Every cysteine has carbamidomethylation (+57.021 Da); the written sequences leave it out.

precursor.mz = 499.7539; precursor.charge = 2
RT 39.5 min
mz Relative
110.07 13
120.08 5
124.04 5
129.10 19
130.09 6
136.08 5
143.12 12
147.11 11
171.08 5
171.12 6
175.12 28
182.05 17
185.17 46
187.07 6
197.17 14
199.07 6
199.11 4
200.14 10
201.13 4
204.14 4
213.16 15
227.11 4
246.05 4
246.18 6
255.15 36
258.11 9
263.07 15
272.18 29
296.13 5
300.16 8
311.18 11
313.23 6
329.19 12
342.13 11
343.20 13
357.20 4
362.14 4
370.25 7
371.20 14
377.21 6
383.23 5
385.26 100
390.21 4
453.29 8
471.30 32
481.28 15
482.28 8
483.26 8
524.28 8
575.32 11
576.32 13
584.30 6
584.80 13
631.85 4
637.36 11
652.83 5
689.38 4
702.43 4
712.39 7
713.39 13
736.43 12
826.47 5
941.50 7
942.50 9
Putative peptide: DM(+15.99)VIFTEK
Assignment confidence: strong, 90%
Molecular formula: C44H71N9O15S | Error: +14.2 ppm | Cleavages seen: 5 of 7 | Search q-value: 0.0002 | Source protein: PH domain-containing protein (RAK27_10645, A0AAW9K052) | Protein positions: 42-49 | Order taken from the database: D1-M2, T6-E7
Annotation:
immonium F	120.08
y1-H2O	129.10
y1-NH3	130.09
y1	147.11
b2-CH4SO	199.07
b2	263.07
b3	362.14
y3	377.21
y4	524.28
y5	637.36
y6	736.43

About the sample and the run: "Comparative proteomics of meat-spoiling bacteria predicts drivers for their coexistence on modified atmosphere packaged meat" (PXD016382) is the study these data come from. The digesting enzyme was trypsin. Peptides were fragmented with HCD and the spectra were recorded on Q Exactive HF-X.